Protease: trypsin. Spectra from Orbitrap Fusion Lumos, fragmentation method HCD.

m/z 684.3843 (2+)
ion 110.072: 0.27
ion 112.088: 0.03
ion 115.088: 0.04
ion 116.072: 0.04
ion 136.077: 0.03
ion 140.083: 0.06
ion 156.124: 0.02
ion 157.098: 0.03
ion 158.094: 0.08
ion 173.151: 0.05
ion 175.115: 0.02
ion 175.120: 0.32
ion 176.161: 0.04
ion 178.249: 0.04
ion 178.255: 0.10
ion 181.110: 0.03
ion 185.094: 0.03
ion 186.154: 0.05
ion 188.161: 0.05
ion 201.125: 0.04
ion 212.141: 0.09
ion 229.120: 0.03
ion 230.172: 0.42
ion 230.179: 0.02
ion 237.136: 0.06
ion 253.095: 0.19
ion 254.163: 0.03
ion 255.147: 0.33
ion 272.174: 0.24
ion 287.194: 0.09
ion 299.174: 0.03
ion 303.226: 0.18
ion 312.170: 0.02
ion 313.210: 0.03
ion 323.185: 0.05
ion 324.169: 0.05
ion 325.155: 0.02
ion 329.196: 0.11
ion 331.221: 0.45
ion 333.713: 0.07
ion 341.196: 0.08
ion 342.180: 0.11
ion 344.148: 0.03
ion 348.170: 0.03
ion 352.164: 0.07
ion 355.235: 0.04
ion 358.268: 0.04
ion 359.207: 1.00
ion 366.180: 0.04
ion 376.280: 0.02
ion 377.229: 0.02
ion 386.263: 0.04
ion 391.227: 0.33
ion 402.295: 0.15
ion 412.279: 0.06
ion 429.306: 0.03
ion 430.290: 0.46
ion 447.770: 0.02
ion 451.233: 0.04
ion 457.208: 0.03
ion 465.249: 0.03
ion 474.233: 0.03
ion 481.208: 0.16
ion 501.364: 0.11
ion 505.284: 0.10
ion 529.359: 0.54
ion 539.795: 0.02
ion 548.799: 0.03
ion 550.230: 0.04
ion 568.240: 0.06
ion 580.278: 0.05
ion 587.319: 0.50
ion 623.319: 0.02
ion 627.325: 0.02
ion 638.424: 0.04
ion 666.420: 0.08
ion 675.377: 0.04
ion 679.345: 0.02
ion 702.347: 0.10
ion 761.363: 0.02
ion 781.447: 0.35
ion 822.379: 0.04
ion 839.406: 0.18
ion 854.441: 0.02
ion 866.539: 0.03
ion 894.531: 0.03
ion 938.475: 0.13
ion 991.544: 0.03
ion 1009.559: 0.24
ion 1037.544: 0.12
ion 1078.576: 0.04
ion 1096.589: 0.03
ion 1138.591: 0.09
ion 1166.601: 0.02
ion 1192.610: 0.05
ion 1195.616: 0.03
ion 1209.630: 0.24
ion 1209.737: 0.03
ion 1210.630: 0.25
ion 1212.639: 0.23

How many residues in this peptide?
Number of residues: 10.

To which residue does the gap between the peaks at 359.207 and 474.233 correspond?
They sit 115.026 apart, and that matches aspartate (D) (residue mass 115.027).

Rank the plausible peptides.
(tmt)-TVVHDLDSPR
Confidence: secure, 99%

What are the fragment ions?
  359.207 y3+
  529.359 b3+
  587.319 y5+
  430.290 b2+
  331.221 b1+
  230.172 cleaved tag
  781.447 b5+
  391.227 b5++
  255.147 y2-NH3+
  175.120 y1+
  110.072 immonium H
  1009.559 b7+
  272.174 y2+
  253.095 internal HD
  839.406 y7+
  303.226 a1+
  481.208 internal HDLD
  402.295 a2+
  938.475 y8+
  1037.544 y9+
  501.364 a3+
  342.180 y3-NH3+
  702.347 y6+
  505.284 b7++
  158.094 y1-NH3+
  341.196 y3-H2O+
  666.420 b4+
  352.164 internal VHD
  412.279 b2-H2O+
  237.136 internal VH
  366.180 internal HDL
  201.125 internal DL-CO
  638.424 a4+
  675.377 parent-H2O++
  451.233 internal VVHD
  822.379 y7-NH3+
  1078.576 b8-H2O+
  548.799 b8++
  157.098 internal SP-CO
  185.094 internal SP
  229.120 internal DL
  474.233 y4+
  1096.589 b8+
  866.539 a6+
  465.249 internal VHDL
  344.148 internal DLD
  894.531 b6+
  112.088 immonium R-NH3
  457.208 y4-NH3+
  991.544 b7-H2O+
  254.163 y2-H2O+
  539.795 b8-H2O++
  447.770 b6++